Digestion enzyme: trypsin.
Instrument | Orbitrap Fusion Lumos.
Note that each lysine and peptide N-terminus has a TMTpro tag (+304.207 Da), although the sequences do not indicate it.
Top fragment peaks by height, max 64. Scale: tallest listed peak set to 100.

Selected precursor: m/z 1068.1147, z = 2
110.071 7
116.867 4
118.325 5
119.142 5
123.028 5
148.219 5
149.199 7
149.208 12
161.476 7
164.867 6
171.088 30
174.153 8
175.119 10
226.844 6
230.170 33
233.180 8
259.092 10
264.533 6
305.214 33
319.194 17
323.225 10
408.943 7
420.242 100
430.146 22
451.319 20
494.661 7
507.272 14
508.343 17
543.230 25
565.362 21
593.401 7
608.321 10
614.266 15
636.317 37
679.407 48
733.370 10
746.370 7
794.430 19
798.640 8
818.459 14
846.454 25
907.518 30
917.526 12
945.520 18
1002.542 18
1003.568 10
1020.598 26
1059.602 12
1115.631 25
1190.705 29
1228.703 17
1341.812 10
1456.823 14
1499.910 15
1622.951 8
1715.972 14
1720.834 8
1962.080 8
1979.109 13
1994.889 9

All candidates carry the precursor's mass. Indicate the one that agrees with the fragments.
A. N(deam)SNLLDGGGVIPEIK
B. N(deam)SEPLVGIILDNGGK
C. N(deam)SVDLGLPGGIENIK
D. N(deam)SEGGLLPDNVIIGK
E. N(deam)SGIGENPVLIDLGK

The answer is B. Matched fragment ions of the b and y series: 4 for A, 20 for B, 4 for C, 7 for D and 5 for E.

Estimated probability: 0.99
Matched peaks:
- y1, 451.32
- y2, 508.34
- y3, 565.36
- y4, 679.41
- y5, 794.43
- y6, 907.52
- y7, 1020.60
- y9, 1190.71
- y12, 1499.91
- y14, 1715.97
- b1, 420.24
- b2, 507.27
- b3, 636.32
- b4, 733.37
- b5, 846.45
- b6, 945.52
- b7, 1002.54
- b8, 1115.63
- b9, 1228.70
- b11, 1456.82
- y7-17, 1003.57
- a3, 608.32
- a5, 818.46
- a6, 917.53
- prec-17^2, 1059.60
- internal PLVGII, 593.40
- whole tag, 305.21